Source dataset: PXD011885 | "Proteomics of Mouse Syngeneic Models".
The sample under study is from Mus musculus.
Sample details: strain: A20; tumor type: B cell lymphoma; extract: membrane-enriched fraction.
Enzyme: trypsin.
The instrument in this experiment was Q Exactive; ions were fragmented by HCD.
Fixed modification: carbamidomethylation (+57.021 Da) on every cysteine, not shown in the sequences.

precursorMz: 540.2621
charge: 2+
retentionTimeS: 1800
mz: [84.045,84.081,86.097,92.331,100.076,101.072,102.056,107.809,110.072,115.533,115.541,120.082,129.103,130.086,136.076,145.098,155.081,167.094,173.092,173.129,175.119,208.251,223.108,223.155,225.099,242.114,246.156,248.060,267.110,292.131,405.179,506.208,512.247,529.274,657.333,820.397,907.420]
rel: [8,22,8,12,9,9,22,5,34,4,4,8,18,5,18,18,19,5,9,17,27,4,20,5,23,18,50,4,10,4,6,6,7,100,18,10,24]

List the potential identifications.
ATSYQPQER
Chance of being right: 0.99

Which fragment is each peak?
imm(E-H2O)	84.045
imm(Q)	101.072
imm(E)	102.056
imm(Y)	136.076
a2+	145.098
b2-H2O+	155.081
b2+	173.092
y1+	175.119
b3-H2O+	242.114
internal-YQ	292.131
b4-H2O+	405.179
y4-NH3+	512.247
y4+	529.274
y5+	657.333
y6+	820.397

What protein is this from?
Transmembrane protein 179B (Tmem179b, Q9CY24), residues 191 to 199.

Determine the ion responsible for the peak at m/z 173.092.
The peak at m/z 173.092 is assigned to b2+, which represents the first 2 residues (AT), charge 1+.

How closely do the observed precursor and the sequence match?
Taking 540.2594 as the calculated m/z, the error equals +4.9 ppm.